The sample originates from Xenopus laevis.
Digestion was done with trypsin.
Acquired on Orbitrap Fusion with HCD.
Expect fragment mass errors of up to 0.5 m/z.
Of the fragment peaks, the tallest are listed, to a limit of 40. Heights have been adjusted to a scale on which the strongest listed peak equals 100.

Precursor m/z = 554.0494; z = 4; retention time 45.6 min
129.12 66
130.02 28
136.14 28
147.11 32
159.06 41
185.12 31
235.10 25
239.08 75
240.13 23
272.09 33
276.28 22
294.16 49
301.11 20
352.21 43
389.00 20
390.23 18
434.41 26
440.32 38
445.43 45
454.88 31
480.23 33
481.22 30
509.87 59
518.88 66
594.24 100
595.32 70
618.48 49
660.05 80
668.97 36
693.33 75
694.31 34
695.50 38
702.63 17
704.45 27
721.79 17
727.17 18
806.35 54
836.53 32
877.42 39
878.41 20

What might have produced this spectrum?
THIGKPSPAFQATALVNGEFK (firm)

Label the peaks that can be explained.
129.12 is y1-H2O | 147.11 is y1 | 239.08 is b2 | 294.16 is y2 | 352.21 is b3 | 389.00 is b11+++ | 445.43 is b9++ | 480.23 is y4 | 518.88 is b10++ | 594.24 is y5 | 618.48 is b12++ | 668.97 is b13++ | 693.33 is y6 | 694.31 is y6 isotope | 704.45 is b14++ or b7-NH3 | 806.35 is y7 | 877.42 is y8 | 878.41 is y8 isotope

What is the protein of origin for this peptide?
Peroxiredoxin-2 (prdx2.L, Q6ING3), residues 10 to 30 (not unique: other genes encoding it, 1).